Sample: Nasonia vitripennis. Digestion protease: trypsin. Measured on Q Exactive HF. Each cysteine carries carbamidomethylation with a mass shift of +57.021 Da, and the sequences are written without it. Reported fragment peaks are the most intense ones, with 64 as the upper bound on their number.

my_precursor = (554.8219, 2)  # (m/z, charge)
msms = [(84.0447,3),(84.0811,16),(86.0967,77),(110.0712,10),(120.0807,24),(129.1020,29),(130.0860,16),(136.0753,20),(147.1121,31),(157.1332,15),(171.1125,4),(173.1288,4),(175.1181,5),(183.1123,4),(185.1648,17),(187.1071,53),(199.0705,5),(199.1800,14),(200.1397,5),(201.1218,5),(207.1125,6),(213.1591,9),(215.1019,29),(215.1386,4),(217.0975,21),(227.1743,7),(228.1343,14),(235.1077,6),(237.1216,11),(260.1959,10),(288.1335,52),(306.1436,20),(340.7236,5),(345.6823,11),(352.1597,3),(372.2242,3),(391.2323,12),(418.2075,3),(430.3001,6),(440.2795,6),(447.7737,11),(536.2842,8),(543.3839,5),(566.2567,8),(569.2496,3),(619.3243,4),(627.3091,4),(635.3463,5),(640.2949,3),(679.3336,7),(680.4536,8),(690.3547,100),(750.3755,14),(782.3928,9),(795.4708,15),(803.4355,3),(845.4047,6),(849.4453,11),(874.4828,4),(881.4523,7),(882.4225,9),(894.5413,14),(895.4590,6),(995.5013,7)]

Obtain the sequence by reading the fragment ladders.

Converting the precursor at m/z 554.8219 (2+) to neutral mass gives 1107.629 Da.

Reading from the C-terminal end, the y series starts at water plus a proton (19.018):
y1 147.1121: +128.0943 = K
y2 260.1959: +113.0838 = L/I
y4 430.3001: +170.1042 = a gap that fits A + V, or G + L/I (order open)
y5 543.3839: +113.0838 = L/I
y7 795.4708: +252.0869 = a gap that fits D + H (order open)
y8 894.5413: +99.0705 = V
The whole peptide (MH+) lies 214.10 above the last y ion, matching a gap that fits D + V (order open)

b series | from N-terminus | start H+ (1.007):
b2 215.1019: +214.0946 = a gap that fits D + V (order open)
b ion 566.2567: +351.1548 = unidentified residues
b ion 679.3336: +113.0769 = L/I
b ion 750.3755: +71.0419 = A
b ion 849.4453: +99.0698 = V
End of the b ladder to MH+ - H2O: 241.18 = a gap that fits K + L/I (order open)

These steps get as far as (214.0946 Da)V(252.0869 Da)LAVLK, leaving the gaps open. Mass does not tell L from I, so L stands for either.

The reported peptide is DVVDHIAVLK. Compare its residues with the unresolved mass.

DV accounts for the 214.0946 gap (calc. 214.095).
DH accounts for the 252.0869 gap (calc. 252.086).
The peptide's calculated mass is 1107.629 Da.

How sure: almost certain, 99%
Ions assigned:
y1 147.1121
y2 260.1959
y4 430.3001
y5 543.3839
y6++ 340.7236
y7 795.4708
y8 894.5413
y8++ 447.7737
b2 215.1019
b5 566.2567
b6 679.3336
b7 750.3755
b8 849.4453
y1-H2O 129.1020
y1-NH3 130.0860
a2 187.1071
internal VDH 352.1597
imm K-NH3 84.0811
imm L/I 86.0967
imm H 110.0712